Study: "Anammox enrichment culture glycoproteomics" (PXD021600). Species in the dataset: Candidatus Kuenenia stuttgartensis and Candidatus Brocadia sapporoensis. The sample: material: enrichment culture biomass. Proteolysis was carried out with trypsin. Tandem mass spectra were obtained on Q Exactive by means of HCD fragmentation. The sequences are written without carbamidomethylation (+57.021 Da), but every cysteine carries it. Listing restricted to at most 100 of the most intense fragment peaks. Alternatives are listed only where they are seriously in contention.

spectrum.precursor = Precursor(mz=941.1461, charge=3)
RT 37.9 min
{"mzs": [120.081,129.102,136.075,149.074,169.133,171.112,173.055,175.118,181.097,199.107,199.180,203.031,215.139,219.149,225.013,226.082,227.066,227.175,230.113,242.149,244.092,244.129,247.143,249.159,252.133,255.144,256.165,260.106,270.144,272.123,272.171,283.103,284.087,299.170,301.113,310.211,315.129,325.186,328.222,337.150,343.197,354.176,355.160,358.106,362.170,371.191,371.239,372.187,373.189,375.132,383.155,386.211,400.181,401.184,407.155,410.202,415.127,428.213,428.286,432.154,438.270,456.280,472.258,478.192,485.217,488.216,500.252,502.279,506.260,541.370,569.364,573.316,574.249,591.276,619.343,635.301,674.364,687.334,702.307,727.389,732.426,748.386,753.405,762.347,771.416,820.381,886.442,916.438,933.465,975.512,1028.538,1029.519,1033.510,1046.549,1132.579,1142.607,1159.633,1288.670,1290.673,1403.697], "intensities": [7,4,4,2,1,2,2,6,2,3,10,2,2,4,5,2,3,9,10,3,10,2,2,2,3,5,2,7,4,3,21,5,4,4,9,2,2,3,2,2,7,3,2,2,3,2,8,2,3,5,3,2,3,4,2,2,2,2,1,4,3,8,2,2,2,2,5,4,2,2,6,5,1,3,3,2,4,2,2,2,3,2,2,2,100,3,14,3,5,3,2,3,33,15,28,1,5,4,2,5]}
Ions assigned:
m/z 120.081: imm(F)
m/z 136.075: imm(Y)
m/z 171.112: internal-PT-CO
m/z 173.055: internal-DG
m/z 175.118: y1
m/z 181.097: internal-PT-H2O
m/z 199.107: internal-PT
m/z 199.180: a2
m/z 215.139: internal-IT
m/z 219.149: internal-VF-CO
m/z 226.082: internal-EN-H2O
m/z 227.175: b2
m/z 230.113: internal-TQ
m/z 242.149: internal-QL
m/z 244.092: internal-EN
m/z 247.143: internal-VF
m/z 252.133: internal-PTA-H2O
m/z 255.144: y2-NH3
m/z 256.165: internal-GVV
m/z 260.106: internal-MQ
m/z 270.144: internal-PTA
m/z 272.123: internal-DGV
m/z 272.171: y2
m/z 299.170: internal-NAL
m/z 301.113: internal-QDG
m/z 310.211: b3-H2O
m/z 315.129: internal-ENA
m/z 325.186: internal-ITQ-H2O
m/z 328.222: b3
m/z 343.197: internal-ITQ
m/z 362.170: internal-VFD
m/z 371.191: internal-DGVV
m/z 371.239: y3
m/z 373.189: internal-LMQ
m/z 375.132: internal-MQD
m/z 386.211: y7++
m/z 400.181: internal-QDGV
m/z 401.184: internal-PTAM
m/z 407.155: internal-YEN
m/z 428.213: internal-ENAL
m/z 428.286: a4
m/z 432.154: internal-MQDG
m/z 438.270: b4-H2O
m/z 456.280: b4
m/z 478.192: internal-YENA
m/z 488.216: internal-LMQD
m/z 500.252: internal-PTAMV
m/z 502.279: y4
m/z 506.260: internal-TQLY
m/z 541.370: a5
m/z 569.364: b5
m/z 573.316: y5
m/z 674.364: y6
m/z 732.426: b6
m/z 753.405: y7-H2O
m/z 771.416: y7
m/z 886.442: y8
m/z 975.512: b8
m/z 1028.538: b9-H2O
m/z 1029.519: b9-NH3
m/z 1033.510: y9
m/z 1046.549: b9
m/z 1132.579: y10
m/z 1142.607: b10-NH3
m/z 1159.633: b10
m/z 1288.670: y12
m/z 1290.673: b11
m/z 1403.697: y13
Sequence: IITQLYENALMQDGVVFDPTAMVPR, near certain
Chemical formula: C126H201N31O38S2
Explained intensity: 85%
Bond coverage: 21 of 24
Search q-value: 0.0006
From protein: Chaperone protein HtpG (HtpG, Q1PZN3)
Species: Kuenenia stuttgartiensis
Order not fixed by the main ion series: E7-N8, G14-V15